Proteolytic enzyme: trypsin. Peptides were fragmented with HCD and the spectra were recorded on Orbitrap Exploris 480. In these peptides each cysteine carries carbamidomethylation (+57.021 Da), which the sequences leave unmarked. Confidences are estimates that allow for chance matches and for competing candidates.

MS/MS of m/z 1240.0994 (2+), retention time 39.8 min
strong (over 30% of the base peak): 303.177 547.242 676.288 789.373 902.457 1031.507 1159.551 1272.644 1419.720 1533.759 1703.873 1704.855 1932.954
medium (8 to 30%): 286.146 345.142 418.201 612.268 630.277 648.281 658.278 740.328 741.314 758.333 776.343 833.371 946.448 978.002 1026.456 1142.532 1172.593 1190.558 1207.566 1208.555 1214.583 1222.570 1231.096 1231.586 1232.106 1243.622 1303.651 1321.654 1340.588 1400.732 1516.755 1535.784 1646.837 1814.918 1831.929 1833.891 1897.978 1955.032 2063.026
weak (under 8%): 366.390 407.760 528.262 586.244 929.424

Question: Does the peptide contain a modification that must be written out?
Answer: None.

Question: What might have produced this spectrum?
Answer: TTTNETQGLNFLQEIIEEDQR
Conf.: confident

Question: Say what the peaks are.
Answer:
| m/z | ion |
|---|---|
| 286.146 | y2-NH3 |
| 303.177 | y2 |
| 345.142 | int TNE |
| 418.201 | b4 |
| 547.242 | b5 |
| 630.277 | b6-H2O |
| 648.281 | b6 |
| 658.278 | y5-H2O |
| 676.288 | y5 |
| 758.333 | b7-H2O |
| 776.343 | b7 |
| 789.373 | y6 |
| 833.371 | b8 |
| 902.457 | y7 |
| 929.424 | b9-NH3 |
| 946.448 | b9 |
| 1031.507 | y8 |
| 1142.532 | y9-NH3 |
| 1159.551 | y9 |
| 1207.566 | b11 |
| 1231.096 | prec-H2O++ |
| 1231.586 | prec-NH3++ |
| 1272.644 | y10 |
| 1419.720 | y11 |
| 1516.755 | y12-NH3 |
| 1533.759 | y12 |
| 1646.837 | y13 |
| 1703.873 | y14 |
| 1814.918 | y15-NH3 |
| 1831.929 | y15 |
| 1932.954 | b17 |

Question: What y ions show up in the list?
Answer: y2, y5, y6, y7, y8, y9, y10, y11, y12, y13, y14 and y15.

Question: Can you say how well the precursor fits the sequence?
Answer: m/z calculated: 1240.1010. Resulting error: -1.3 ppm.

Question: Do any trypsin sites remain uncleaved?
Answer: The peptide contains none.

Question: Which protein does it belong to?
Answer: Glutamine--tRNA ligase (glnS, Q1D9U0), residues 2 to 22.